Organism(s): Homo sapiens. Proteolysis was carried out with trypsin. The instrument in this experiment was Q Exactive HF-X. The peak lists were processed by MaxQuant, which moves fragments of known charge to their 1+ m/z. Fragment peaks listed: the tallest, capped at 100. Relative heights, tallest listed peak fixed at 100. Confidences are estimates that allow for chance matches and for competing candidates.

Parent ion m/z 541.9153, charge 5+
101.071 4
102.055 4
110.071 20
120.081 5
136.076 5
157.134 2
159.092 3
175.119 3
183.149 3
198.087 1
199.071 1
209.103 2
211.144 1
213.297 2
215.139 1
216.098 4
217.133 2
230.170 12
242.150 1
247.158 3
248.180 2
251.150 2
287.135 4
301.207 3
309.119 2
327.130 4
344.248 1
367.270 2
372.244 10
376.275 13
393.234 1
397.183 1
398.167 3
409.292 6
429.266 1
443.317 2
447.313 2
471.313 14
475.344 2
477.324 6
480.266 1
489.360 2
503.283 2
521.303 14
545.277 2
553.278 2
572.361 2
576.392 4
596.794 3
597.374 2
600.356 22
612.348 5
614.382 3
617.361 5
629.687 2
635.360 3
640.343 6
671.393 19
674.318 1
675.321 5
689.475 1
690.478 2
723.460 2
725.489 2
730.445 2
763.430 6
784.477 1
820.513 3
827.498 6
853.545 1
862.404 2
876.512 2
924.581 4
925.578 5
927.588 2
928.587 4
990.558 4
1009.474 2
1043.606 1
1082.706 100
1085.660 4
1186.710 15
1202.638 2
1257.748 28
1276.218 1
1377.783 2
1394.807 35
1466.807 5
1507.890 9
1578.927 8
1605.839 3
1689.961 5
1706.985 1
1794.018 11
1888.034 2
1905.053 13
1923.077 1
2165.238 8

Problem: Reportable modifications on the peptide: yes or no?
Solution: Yes, it is modified: a TMT 6/10/11-plex tag on the N-terminus and a TMT 6/10/11-plex tag on K21.

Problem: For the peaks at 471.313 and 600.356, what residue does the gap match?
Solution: The step is 129.043; glutamate (E) has residue mass 129.043 and matches it.

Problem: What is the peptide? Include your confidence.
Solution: [TMT6plex]-AAVEALQSQALHATSQQPLRK[TMT6plex]
Estimated probability: 98%

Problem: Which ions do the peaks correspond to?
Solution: immonium Q = 101.07, immonium E = 102.06, immonium H = 110.07, int(PL-CO) = 183.15, int(QS-H2O) = 198.09, int(HA) = 209.10, int(PL) = 211.14, int(QS) = 216.10, cleaved tag = 230.17, int(LQ) = 242.15, int(LH) = 251.15, int(SQA) = 287.14, b1 = 301.21, a2 = 344.25, b2 = 372.24, y1 = 376.28, int(HATS) = 397.18, a3 = 443.32, b3 = 471.31, a4 = 572.36, b4 = 600.36, b5 = 671.39, y4-NH3 = 725.49, b6 = 784.48, y5-NH3 = 853.55, y7 = 1085.66, y8 = 1186.71, y9 = 1257.75, y10-NH3 = 1377.78, y10 = 1394.81, y11 = 1507.89, y12 = 1578.93, y13-NH3 = 1689.96, y13 = 1706.99, y14 = 1794.02, y15-NH3 = 1905.05

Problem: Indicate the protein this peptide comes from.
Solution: Septin-8 (SEPTIN8, Q92599), residues 403 to 423.

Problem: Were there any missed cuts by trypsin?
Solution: Missed cleavage count: 1; located after R20.